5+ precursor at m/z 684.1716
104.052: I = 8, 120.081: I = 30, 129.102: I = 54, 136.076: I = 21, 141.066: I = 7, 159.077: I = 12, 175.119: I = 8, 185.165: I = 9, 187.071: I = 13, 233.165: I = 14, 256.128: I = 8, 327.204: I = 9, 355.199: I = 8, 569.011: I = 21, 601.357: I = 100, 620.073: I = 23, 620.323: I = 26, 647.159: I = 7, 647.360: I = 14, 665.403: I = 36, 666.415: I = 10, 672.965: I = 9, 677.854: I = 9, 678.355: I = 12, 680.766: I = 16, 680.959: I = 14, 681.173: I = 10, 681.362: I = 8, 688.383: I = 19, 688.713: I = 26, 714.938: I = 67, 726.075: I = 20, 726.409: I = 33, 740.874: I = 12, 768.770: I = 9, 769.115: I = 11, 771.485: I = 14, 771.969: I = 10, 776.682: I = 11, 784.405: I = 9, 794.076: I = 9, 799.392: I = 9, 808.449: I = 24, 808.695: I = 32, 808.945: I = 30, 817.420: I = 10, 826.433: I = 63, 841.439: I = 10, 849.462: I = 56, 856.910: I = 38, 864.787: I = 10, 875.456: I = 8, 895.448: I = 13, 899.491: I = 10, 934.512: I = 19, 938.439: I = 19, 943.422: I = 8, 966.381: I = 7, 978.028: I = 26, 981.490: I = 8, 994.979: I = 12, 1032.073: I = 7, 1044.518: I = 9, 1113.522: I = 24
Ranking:
* GEEEDRVQGLKLGADDYIVKPFSIRELLAR, highly likely
Theoretical neutral mass: 3415.8100 Da
Matched intensity: 40%
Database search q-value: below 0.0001
Species: Akkermansia muciniphila
Residues the ladder does not order: G1-E2, E3-Q8, G9-L10, G13-D15, K20-A29
Assigned peaks:
m/z 120.081: immonium F
m/z 136.076: immonium Y
m/z 159.077: a2
m/z 175.119: y1
m/z 187.071: b2
m/z 569.011: y14^3
m/z 665.403: y11^2
m/z 677.854: b12^2
m/z 678.355: b12^2 iso1
m/z 680.766: p-NH3^5
m/z 688.383: y18^3
m/z 688.713: y18^3 iso1
m/z 714.938: y12^2
m/z 726.075: y19^3
m/z 726.409: y19^3 iso1
m/z 768.770: y20^3
m/z 771.485: y13^2
m/z 799.392: b15^2
m/z 856.910: b16^2
m/z 938.439: b17^2
m/z 943.422: b8
m/z 994.979: b18^2
m/z 1032.073: y18^2
m/z 1044.518: b19^2
m/z 1113.522: b10

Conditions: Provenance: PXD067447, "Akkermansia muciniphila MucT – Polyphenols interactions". Source species: Akkermansia muciniphila ATCC BAA-835. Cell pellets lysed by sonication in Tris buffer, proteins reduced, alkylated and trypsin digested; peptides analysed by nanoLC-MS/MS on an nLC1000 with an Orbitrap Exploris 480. Conditions of this sample: strain: MucT (ATCC BAA-835); material: cells; medium: basal medium; treatment: vehicle control; time: 12 h. The proteins had been digested by trypsin. Measured on Orbitrap Exploris 480 (HCD).